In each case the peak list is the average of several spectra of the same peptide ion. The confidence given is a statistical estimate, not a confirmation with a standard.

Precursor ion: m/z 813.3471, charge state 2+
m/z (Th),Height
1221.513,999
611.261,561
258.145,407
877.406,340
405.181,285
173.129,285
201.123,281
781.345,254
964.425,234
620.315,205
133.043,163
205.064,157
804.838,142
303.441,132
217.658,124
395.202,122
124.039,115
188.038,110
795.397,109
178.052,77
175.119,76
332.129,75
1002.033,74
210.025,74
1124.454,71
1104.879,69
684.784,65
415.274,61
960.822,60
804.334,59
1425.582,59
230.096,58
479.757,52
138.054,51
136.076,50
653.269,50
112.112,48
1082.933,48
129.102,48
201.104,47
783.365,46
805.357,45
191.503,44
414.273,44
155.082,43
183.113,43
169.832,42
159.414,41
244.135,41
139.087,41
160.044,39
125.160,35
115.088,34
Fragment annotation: 133.04 (Imm-C(cam)), 136.08 (Imm-Y), 173.13 (a2), 183.11 (b2-H2O), 201.12 (b2), 205.06 (internal GM[Oxidation]), 258.15 (b3), 395.20 (y3), 405.18 (b4), 611.26 (y10++), 620.32 (y5), 684.78 (y11++), 781.35 (p-CH4SO++), 804.33 (p-H2O++), 804.84 (p-NH3++), 877.41 (y7), 964.43 (y8), 1124.45 (y9), 1221.51 (y10), 1425.58 (y12)
Sequences that fit:
  TVGM[Oxidation]PC[Carbamidomethyl]SPC[Carbamidomethyl]PQGRY, 99%
Modified residues: oxidation on M4, carbamidomethylation on C6 and carbamidomethylation on C9
Molecular formula: C66H104N20O22S3
Matched intensity: 70%
Bonds covered: 8 of 13

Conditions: Taxon: Escherichia coli. The peptide ions were fragmented by HCD.